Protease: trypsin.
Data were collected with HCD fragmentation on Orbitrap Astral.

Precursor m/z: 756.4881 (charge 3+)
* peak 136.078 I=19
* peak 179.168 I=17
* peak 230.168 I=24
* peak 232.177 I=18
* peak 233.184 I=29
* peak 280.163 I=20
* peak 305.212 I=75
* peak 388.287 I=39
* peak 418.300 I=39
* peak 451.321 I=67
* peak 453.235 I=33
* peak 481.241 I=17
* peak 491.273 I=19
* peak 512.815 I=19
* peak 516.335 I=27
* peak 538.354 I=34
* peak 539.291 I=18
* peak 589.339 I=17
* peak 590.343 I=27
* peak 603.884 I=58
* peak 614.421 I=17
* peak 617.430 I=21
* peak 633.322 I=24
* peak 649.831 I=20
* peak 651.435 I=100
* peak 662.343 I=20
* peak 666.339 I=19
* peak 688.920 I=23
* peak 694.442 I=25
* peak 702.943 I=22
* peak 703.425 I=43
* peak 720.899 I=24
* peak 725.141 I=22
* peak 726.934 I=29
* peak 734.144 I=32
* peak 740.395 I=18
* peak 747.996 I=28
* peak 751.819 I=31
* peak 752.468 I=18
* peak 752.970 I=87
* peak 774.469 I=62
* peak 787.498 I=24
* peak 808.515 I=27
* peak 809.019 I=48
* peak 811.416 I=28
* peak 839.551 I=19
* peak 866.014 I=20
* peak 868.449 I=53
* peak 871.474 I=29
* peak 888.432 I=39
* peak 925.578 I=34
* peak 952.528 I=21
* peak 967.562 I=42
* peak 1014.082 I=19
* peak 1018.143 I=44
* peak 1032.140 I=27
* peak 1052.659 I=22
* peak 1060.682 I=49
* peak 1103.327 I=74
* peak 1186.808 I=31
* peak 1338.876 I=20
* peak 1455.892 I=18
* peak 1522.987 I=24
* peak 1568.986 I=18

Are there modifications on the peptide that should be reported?
Yes, as follows: a TMTpro tag on the N-terminus, deamidation on N3, a TMTpro tag on K6 and a TMTpro tag on K13.

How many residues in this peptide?
Number of residues: 13.

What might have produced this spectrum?
[TMTpro]-LGN[Deamidated]LAK[TMTpro]PTVIISK[TMTpro] - very likely, 95%

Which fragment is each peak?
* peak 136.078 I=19 ?
* peak 179.168 I=17 ?
* peak 230.168 I=24 ?
* peak 232.177 I=18 ?
* peak 233.184 I=29 ?
* peak 280.163 I=20 ?
* peak 305.212 I=75 intact tag
* peak 388.287 I=39 ?
* peak 418.300 I=39 b1
* peak 451.321 I=67 y1
* peak 453.235 I=33 ?
* peak 481.241 I=17 ?
* peak 491.273 I=19 ?
* peak 512.815 I=19 ?
* peak 516.335 I=27 ?
* peak 538.354 I=34 y2
* peak 539.291 I=18 ?
* peak 589.339 I=17 ?
* peak 590.343 I=27 b3
* peak 603.884 I=58 b6^2+
* peak 614.421 I=17 ?
* peak 617.430 I=21 internal-LAK[TMTpro]
* peak 633.322 I=24 ?
* peak 649.831 I=20 ?
* peak 651.435 I=100 y3
* peak 662.343 I=20 ?
* peak 666.339 I=19 ?
* peak 688.920 I=23 ?
* peak 694.442 I=25 ?
* peak 702.943 I=22 b8^2+
* peak 703.425 I=43 b4
* peak 720.899 I=24 ?
* peak 725.141 I=22 ?
* peak 726.934 I=29 ?
* peak 734.144 I=32 ?
* peak 740.395 I=18 ?
* peak 747.996 I=28 ?
* peak 751.819 I=31 ?
* peak 752.468 I=18 b9^2+
* peak 752.970 I=87 ?
* peak 774.469 I=62 b5
* peak 787.498 I=24 ?
* peak 808.515 I=27 ?
* peak 809.019 I=48 b10^2+
* peak 811.416 I=28 ?
* peak 839.551 I=19 y10^2+
* peak 866.014 I=20 ?
* peak 868.449 I=53 ?
* peak 871.474 I=29 ?
* peak 888.432 I=39 ?
* peak 925.578 I=34 y12^2+
* peak 952.528 I=21 ?
* peak 967.562 I=42 ?
* peak 1014.082 I=19 ?
* peak 1018.143 I=44 ?
* peak 1032.140 I=27 ?
* peak 1052.659 I=22 ?
* peak 1060.682 I=49 ?
* peak 1103.327 I=74 ?
* peak 1186.808 I=31 ?
* peak 1338.876 I=20 ?
* peak 1455.892 I=18 ?
* peak 1522.987 I=24 ?
* peak 1568.986 I=18 ?

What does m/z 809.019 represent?
m/z 809.019 is due to b10^2+, that is, the first 10 residues (LGNLAKPTVI), charge 2+.